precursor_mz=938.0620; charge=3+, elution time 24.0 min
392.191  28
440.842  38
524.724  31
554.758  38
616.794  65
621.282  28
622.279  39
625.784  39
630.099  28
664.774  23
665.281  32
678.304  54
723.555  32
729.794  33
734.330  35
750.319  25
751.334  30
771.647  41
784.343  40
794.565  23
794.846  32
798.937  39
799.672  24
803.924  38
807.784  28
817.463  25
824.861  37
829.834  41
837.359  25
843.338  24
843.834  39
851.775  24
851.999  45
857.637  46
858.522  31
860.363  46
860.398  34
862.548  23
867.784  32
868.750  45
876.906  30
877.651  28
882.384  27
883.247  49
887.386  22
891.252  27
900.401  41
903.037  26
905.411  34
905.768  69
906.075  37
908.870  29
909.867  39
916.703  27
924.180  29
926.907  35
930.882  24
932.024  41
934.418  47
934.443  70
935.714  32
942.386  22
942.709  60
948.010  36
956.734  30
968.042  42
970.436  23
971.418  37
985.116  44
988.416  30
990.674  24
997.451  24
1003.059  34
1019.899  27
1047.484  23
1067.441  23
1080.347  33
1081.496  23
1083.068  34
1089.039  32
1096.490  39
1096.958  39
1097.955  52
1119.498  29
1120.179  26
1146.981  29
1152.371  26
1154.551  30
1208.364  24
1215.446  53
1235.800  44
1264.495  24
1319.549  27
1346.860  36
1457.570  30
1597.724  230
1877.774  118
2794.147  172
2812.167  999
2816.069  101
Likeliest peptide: RGPNYTSGYGTNSELS[+79.9663]NPSETESER
Chance of being right: 0.99
Modified residues: phosphorylation on S16
Molecular formula: C111H171N34O50P
Theoretical neutral mass: 2811.1621 Da
Explained intensity: 38%
Bond coverage: 12 of 24
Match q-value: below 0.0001
Protein: RNA-binding protein FXR1 (FXR1, P51114)
Species: Homo sapiens
Precursor neutral mass: 2811.164 Da
Order not shown by the fragments: R1-Y9, G10-T11, N12-S13, E22-E24
Annotation:
524.724  y9^2+
621.282  y5
625.784  b12-H2O^2+
664.774  y11^2+
665.281  y11^2+ iso1
678.304  b13^2+
750.319  y6
829.834  y14^2+
837.359  y7
905.411  parent-H3PO4^3+
908.870  y16^2+
930.882  b17-H2O^2+
934.418  y8
988.416  b18^2+
1146.981  b21^2+
1215.446  y10
1319.549  b24^2+
1457.570  y12
1597.724  b15
2812.167  parent

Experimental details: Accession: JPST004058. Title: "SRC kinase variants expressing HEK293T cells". Sample species: Homo sapiens. Enzyme: trypsin.